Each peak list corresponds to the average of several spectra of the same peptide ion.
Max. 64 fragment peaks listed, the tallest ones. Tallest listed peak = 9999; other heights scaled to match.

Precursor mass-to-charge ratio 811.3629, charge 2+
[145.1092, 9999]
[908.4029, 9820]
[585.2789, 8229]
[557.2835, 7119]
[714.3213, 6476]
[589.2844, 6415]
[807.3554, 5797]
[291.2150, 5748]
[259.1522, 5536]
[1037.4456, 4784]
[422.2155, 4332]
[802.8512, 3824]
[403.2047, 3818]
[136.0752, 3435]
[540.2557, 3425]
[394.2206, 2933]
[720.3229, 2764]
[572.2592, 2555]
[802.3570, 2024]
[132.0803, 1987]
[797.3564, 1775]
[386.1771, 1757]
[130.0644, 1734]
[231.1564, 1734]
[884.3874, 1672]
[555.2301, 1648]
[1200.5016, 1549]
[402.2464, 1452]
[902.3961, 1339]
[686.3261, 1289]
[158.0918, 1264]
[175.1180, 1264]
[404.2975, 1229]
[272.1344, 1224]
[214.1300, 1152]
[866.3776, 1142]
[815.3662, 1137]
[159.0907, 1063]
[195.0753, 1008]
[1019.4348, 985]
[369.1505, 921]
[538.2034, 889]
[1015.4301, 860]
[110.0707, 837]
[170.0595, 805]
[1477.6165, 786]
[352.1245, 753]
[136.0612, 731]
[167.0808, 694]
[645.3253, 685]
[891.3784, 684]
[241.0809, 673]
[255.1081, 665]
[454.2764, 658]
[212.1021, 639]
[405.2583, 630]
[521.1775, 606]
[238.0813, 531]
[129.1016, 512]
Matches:
#1 [iTRAQ4plex]-NYYETSMWNNR, confident
PTMs: an iTRAQ 4-plex tag on the N-terminus
Elemental formula: C68[13C]3H100N19[15N]O22S
Source protein: DNA/RNA-binding protein ALBA2 (ALBA2, Q8IDN4)
Protein positions: 195-205
Residues whose order the peaks leave open: none
Peaks accounted for: 136.0752 (immonium Y), 145.1092 (cleaved tag), 158.0918 (y1-NH3), 159.0907 (immonium W), 175.1180 (y1), 231.1564 (a1), 259.1522 (b1), 272.1344 (y2-NH3), 386.1771 (y3-NH3), 394.2206 (a2), 403.2047 (y3), 422.2155 (b2), 557.2835 (a3), 572.2592 (y4-NH3), 585.2789 (b3), 589.2844 (y4), 686.3261 (a4), 714.3213 (b4), 720.3229 (y5), 797.3564 (b5-H2O), 802.3570 (parent-H2O^2), 802.8512 (parent-NH3^2), 807.3554 (y6), 815.3662 (b5), 884.3874 (b6-H2O), 891.3784 (y7-NH3), 902.3961 (b6), 908.4029 (y7), 1015.4301 (b7-H2O), 1019.4348 (y8-H2O), 1037.4456 (y8), 1200.5016 (y9)

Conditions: The specimen is from Plasmodium falciparum. Fragmentation used: HCD.